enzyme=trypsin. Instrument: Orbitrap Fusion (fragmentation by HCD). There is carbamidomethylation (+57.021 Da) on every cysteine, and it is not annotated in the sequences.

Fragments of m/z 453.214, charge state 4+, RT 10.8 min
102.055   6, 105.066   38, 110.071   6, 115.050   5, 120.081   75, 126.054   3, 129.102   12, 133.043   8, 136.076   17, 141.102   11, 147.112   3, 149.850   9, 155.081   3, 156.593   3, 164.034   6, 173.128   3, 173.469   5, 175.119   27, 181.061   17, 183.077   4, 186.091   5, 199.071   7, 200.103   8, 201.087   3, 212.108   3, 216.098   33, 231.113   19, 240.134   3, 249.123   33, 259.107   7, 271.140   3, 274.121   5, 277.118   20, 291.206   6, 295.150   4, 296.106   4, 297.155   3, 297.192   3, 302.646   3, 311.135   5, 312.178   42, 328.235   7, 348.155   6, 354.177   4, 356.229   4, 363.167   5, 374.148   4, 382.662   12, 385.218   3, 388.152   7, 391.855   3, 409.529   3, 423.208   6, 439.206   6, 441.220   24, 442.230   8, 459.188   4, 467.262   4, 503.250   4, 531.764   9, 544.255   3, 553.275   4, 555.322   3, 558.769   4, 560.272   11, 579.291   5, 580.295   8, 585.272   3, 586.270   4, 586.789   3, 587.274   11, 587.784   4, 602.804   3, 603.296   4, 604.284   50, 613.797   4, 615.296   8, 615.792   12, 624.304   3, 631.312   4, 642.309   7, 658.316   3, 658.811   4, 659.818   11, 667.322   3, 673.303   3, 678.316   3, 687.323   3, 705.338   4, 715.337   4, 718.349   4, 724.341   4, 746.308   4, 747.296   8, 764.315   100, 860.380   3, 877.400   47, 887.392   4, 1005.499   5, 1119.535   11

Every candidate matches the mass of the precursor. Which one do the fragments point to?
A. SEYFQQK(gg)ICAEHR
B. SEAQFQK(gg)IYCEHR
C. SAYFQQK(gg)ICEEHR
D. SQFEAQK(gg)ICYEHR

SQFEAQK(gg)ICYEHR, choice D.

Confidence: 0.99
Identified fragments: 175.119 (y1), 312.178 (y2), 156.593 (y2++), 441.220 (y3), 604.284 (y4), 302.646 (y4++), 764.315 (y5), 382.662 (y5++), 877.400 (y6), 439.206 (y6++), 1119.535 (y7), 560.272 (y7++), 624.304 (y8++), 659.818 (y9++), 724.341 (y10++), 216.098 (b2), 363.167 (b3), 295.150 (y2-NH3), 423.208 (y3-H2O), 212.108 (y3-H2O++), 586.270 (y4-H2O), 746.308 (y5-H2O), 747.296 (y5-NH3), 374.148 (y5-NH3++), 860.380 (y6-NH3), 615.296 (y8-H2O++), 615.792 (y8-NH3++), 715.337 (y10-H2O++), 199.071 (b2-NH3), 183.077 (internal EA-H2O), 200.103 (internal AQ), 201.087 (internal EA), 249.123 (internal FE-CO), 259.107 (internal FE-H2O), 274.121 (internal IC), 277.118 (internal FE), 328.235 (internal K(gg)I-CO), 348.155 (internal FEA), 356.229 (internal K(gg)I), 555.322 (internal AQK(gg)I), 102.055 (E immonium), 110.071 (H immonium), 120.081 (F immonium), 133.043 (C(cam) immonium), 136.076 (Y immonium)